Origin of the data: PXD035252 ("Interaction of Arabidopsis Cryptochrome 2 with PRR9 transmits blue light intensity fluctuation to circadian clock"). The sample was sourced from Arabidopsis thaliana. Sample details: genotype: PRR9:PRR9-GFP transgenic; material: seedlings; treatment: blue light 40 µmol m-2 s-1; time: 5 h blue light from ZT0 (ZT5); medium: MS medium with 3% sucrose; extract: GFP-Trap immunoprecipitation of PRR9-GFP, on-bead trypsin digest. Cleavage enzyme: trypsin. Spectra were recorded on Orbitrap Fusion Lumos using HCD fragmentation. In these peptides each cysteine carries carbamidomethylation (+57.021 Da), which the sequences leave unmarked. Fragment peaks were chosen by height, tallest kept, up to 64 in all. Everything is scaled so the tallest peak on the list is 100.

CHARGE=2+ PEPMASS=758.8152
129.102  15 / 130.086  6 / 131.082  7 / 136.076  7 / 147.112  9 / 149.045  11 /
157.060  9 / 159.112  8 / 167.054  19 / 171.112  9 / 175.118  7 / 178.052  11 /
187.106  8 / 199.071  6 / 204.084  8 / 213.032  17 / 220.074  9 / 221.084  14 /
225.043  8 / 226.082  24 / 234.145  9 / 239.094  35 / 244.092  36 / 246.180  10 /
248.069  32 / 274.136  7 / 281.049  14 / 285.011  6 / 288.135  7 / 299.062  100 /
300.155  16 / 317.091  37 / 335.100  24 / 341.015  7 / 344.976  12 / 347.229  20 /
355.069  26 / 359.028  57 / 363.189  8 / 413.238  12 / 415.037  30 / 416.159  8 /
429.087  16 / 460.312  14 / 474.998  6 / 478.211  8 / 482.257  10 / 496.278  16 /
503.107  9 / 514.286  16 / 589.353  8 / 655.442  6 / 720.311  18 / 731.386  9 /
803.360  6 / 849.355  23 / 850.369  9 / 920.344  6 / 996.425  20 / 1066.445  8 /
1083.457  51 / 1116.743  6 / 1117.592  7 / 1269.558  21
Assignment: SCSVSFENQDESK (confidence 99%)
Formula: C60H93N17O27S | Calculated mass: 1515.6148 Da | Error: +0.7 ppm | Bond coverage: 10 of 12 | Observed mass: 1515.616 Da | Order taken from the database: S1-C2, N8-Q9
Interpreted peaks: 129.10: y1-H2O; 130.09: y1-NH3; 147.11: y1; 220.07: a2; 234.15: y2; 248.07: b2; 317.09: b3-H2O; 335.10: b3; 363.19: y3; 416.16: b4-H2O; 478.21: y4; 720.31: y6; 849.36: y7; 996.43: y8; 1083.46: y9; 1269.56: y11